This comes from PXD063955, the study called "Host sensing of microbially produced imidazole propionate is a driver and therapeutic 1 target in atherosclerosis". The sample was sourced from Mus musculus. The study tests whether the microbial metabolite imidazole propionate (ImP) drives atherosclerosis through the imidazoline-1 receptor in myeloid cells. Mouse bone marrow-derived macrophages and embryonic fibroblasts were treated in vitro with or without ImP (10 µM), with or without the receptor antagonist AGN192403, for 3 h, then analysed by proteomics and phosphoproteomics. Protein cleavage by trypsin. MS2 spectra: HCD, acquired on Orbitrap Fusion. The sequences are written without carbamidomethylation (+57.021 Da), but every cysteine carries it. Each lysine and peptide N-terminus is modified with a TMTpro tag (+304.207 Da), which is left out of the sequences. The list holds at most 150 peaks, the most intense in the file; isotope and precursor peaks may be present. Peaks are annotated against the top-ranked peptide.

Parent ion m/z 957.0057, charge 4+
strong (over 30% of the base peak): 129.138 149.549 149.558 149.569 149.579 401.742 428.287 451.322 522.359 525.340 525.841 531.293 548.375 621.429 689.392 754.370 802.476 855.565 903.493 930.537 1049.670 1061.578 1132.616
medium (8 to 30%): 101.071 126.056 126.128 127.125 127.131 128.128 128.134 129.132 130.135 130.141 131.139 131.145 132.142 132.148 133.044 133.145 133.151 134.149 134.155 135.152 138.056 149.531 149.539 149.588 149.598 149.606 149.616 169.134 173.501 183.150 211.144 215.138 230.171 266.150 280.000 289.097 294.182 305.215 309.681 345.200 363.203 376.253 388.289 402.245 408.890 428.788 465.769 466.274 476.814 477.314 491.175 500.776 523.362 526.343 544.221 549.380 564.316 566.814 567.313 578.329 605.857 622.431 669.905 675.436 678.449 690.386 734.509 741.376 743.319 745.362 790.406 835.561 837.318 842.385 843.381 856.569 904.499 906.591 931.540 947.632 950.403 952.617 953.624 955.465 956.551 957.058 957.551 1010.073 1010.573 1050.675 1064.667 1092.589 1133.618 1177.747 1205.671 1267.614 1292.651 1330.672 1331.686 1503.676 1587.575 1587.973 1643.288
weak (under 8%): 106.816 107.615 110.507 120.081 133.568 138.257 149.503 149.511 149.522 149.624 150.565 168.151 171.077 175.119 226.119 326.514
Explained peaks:
451.322: y1 +K
522.359: y2 +A
621.429: y3 +V
734.509: y4 +I
835.561: y5 +T
906.591: y6 +A
1064.667: y8 +SA
1177.747: y9 +L
1010.073: y17 2+
376.253: b1 +A
689.392: b4 +NQA
802.476: b5 +I
930.537: b6 +Q
1061.578: b7 +M
1132.616: b8 +A
1292.651: b9 +C
491.175: QMAC internal
544.221: PGCTQ internal
101.071: immonium Q
133.044: immonium C(cam)
305.215: tag ion
126.128: tag reporter
127.125: tag reporter
127.131: tag reporter
128.128: tag reporter
128.134: tag reporter
129.132: tag reporter
129.138: tag reporter
130.135: tag reporter
130.141: tag reporter
131.139: tag reporter
131.145: tag reporter
132.142: tag reporter
132.148: tag reporter
133.145: tag reporter
133.151: tag reporter
134.149: tag reporter
134.155: tag reporter
135.152: tag reporter
523.362: y2 iso1
622.431: y3 iso1
931.540: b6 iso1
1010.573: y17 2+ iso1
1133.618: b8 iso1
Proposed sequence: ANQAIQMACQSLGEPGCTQAQVLSAATIVAK, 99%
Modifications: only the fixed ones
Molecular formula: C149[13C]14H276N42[15N]4O52S3
Precursor error: +1.5 ppm
Share of listed intensity explained: 42%
Backbone bonds with an ion: 16 of 30
From protein: Talin-1 (Tln1, P26039)
Residues: 1470-1500
Organism: Mus musculus